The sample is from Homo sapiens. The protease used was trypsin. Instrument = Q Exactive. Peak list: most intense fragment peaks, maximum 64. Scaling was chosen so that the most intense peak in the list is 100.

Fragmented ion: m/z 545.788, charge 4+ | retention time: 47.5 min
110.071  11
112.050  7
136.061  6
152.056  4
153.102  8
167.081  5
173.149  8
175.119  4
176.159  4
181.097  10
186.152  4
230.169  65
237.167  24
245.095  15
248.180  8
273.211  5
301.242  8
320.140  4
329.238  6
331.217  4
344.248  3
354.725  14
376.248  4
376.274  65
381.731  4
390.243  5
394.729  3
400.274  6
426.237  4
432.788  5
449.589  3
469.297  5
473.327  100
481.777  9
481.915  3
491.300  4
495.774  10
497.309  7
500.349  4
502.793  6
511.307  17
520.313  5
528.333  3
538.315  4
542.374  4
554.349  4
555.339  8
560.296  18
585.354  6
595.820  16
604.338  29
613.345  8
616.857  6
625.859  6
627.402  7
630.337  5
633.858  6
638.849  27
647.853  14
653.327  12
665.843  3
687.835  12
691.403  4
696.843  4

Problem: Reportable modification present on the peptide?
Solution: Yes, it carries a TMT 6/10/11-plex tag on the N-terminus, phosphorylation on S4, oxidation on M12 and a TMT 6/10/11-plex tag on K15.

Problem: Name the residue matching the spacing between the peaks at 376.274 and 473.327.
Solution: The gap equals 97.053 and corresponds to proline (P), which has a residue mass of 97.053.

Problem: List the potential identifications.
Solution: (+229.16)-RRPS(+79.97)ALEADSPM(+15.99)APK(+229.16) (0.99)

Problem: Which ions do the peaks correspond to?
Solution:
mz,ion
230.17,cleaved tag
237.17,y2^2
245.10,int. PM(+15.99)
354.73,b4-H3PO4^2
376.27,y1
390.24,b5-H3PO4^2
394.73,y5^2
473.33,y2
495.77,b6^2
511.31,b7-H3PO4^2
542.37,b2
560.30,b7^2
595.82,b8^2
604.34,b9-H3PO4^2
627.40,y4-CH4SO
647.85,b10-H3PO4^2
653.33,b9^2
687.84,b10-H2O^2
691.40,y4
696.84,b10^2

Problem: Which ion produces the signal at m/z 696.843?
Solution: m/z 696.843, ion b10^2, the first 10 residues (RRPSALEADS), charge 2+.

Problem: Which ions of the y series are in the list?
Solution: y1, y2, y4 and y5.